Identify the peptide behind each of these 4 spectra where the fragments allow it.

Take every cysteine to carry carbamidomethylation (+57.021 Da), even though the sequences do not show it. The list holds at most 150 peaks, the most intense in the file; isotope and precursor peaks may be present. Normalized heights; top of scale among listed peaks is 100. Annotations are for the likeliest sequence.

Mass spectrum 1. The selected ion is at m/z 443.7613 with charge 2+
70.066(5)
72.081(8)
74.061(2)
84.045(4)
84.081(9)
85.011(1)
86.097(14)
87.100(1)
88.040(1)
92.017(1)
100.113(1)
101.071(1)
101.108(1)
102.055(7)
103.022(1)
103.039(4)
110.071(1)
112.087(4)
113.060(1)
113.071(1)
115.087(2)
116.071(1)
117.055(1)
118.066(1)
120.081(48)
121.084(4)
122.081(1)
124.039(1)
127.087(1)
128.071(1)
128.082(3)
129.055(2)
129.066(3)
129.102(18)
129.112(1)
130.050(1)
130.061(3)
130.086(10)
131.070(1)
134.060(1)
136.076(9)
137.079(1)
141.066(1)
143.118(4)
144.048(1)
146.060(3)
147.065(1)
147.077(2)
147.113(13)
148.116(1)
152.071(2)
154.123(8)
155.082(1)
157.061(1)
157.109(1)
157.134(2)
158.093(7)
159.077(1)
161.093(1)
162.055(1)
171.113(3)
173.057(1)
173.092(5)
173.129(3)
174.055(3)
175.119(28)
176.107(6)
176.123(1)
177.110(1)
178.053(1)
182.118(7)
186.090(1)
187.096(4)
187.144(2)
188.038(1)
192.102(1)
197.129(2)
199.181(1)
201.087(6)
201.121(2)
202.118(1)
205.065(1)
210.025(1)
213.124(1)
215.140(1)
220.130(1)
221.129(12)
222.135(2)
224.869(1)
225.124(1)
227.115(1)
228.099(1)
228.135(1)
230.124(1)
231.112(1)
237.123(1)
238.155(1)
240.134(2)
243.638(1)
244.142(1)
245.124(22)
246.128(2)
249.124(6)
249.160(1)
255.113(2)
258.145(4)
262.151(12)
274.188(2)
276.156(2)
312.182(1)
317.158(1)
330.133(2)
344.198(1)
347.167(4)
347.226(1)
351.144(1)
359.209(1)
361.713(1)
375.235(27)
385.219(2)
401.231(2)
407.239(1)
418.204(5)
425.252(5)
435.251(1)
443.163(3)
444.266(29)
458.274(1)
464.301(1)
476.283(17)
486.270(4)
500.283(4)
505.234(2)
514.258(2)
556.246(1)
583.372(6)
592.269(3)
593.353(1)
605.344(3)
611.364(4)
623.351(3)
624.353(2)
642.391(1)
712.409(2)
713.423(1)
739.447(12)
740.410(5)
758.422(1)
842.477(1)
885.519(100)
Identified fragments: y1 147.113; y2 276.156; y5 642.391; y6 739.447; b2 245.124; b3 401.231; b5 611.364; b6 740.410; y1-H2O 129.102; y1-NH3 130.086; y2-H2O 258.145; y6-NH3 2+ 361.713; b2-H2O 227.115; b5-H2O 593.353; a5 583.372; precursor-NH3 2+ 435.251; int. PRPI 464.301; immonium P 70.066; immonium E-H2O 84.045; immonium K-NH3 84.081; immonium L/I 86.097; immonium K 101.108; immonium E 102.055; immonium R-NH3 112.087; immonium F 120.081; immonium R 129.112; immonium L/I isotope 87.100; immonium F isotope 121.084; y1 isotope 148.116; b2 isotope 246.128
ID: FPRPIEK
Assignment confidence: toss-up
Other contenders: nothing close
Neutral mass: 885.508 Da

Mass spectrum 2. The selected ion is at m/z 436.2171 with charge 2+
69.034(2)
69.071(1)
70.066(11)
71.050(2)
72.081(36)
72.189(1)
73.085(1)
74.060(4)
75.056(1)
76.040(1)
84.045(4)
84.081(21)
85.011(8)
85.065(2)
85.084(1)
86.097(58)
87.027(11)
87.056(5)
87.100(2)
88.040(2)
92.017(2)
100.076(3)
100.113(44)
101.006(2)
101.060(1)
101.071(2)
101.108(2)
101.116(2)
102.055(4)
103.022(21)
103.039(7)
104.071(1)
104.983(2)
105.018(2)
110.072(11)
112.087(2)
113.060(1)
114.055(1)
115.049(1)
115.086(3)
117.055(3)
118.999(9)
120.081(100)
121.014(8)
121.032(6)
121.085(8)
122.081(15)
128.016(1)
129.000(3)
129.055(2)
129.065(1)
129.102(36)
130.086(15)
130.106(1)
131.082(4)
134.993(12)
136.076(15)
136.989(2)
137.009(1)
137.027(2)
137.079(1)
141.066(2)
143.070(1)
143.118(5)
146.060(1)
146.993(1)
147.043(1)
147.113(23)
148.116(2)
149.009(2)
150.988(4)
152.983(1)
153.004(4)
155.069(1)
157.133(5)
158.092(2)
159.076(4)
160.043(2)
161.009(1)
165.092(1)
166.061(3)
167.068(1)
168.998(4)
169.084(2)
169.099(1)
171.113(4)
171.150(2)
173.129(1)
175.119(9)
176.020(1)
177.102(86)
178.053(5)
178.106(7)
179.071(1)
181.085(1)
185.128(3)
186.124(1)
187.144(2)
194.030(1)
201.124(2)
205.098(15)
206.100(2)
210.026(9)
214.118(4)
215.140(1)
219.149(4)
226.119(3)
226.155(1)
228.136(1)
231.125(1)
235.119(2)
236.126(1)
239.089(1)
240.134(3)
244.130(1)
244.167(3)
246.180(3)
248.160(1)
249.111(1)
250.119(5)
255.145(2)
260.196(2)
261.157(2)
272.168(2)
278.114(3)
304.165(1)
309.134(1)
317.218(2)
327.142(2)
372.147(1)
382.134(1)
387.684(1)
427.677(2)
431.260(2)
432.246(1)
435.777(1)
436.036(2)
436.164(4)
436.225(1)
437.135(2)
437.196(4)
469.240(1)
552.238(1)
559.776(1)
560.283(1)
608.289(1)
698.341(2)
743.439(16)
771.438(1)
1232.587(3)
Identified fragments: no ion series assigned
ID: unidentified
Neutral mass: 870.420 Da

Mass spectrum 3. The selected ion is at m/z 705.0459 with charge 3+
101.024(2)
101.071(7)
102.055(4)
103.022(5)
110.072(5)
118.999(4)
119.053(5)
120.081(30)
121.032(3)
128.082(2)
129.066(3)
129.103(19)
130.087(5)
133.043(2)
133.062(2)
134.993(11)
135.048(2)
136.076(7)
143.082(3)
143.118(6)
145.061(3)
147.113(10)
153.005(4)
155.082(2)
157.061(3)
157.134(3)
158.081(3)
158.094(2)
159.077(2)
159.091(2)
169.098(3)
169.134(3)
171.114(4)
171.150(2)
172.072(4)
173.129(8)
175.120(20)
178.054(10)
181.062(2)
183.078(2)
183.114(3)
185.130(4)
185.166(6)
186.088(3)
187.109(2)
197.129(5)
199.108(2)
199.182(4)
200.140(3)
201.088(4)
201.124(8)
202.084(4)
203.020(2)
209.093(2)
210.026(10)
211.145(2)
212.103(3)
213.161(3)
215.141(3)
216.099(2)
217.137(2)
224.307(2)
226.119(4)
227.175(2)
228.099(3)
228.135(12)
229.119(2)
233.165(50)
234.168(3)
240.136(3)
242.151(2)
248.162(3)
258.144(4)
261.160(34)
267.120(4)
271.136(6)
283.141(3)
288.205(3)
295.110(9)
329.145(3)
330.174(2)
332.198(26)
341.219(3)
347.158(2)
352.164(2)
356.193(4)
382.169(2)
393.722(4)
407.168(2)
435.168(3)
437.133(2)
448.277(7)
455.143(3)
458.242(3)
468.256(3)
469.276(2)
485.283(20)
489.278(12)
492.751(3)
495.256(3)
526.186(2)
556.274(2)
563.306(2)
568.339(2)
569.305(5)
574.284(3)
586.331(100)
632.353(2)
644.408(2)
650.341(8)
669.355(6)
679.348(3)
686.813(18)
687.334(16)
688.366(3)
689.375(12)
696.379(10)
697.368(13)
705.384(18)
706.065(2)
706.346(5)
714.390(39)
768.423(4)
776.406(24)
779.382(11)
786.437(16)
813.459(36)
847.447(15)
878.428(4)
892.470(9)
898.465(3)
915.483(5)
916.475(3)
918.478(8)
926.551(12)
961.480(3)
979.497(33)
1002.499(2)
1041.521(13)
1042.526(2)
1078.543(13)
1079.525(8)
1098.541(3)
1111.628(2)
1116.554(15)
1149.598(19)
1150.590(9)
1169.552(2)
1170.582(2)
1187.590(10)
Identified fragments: no ion series assigned
ID: unidentified
Neutral mass: 2112.116 Da

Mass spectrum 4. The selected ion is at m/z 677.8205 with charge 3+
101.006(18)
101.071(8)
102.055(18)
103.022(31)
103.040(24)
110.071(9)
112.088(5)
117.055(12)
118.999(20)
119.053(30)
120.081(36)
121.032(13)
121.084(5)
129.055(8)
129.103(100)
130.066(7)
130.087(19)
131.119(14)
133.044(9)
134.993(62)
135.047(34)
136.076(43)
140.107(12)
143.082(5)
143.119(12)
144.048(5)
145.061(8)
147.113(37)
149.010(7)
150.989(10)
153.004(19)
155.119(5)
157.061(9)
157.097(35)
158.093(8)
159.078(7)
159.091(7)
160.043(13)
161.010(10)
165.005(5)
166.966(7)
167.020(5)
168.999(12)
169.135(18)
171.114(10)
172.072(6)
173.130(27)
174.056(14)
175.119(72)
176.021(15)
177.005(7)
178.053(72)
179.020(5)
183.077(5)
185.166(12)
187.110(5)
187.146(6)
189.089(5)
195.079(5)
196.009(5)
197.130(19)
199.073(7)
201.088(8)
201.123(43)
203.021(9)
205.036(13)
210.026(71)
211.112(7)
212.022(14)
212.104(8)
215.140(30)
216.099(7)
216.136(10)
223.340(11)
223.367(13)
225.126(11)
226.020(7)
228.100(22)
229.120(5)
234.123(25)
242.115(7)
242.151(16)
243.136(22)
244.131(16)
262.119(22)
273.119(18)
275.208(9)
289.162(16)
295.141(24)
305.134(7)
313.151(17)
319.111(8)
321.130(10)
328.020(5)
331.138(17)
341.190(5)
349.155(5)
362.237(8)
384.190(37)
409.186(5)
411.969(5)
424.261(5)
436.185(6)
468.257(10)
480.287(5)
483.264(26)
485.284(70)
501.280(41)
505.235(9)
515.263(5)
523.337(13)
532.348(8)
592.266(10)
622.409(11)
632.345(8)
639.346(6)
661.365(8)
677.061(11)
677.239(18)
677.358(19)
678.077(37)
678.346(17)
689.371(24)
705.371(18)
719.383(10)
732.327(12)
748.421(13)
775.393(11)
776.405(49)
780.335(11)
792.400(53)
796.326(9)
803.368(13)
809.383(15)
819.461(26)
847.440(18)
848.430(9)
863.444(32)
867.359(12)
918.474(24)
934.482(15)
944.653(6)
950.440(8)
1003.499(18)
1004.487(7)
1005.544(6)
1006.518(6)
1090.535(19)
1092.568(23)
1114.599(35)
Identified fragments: no ion series assigned
ID: no peptide assigned
Neutral mass: 2030.440 Da

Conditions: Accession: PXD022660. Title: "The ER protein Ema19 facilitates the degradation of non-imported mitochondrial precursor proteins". Organisms in this study: Chlamydomonas reinhardtii and Saccharomyces cerevisiae. Proteolysis: trypsin. What were the spectra measured on? Q Exactive HF. Peaks come from MaxQuant's processed lists, in which most multiply charged fragments are given as 1+.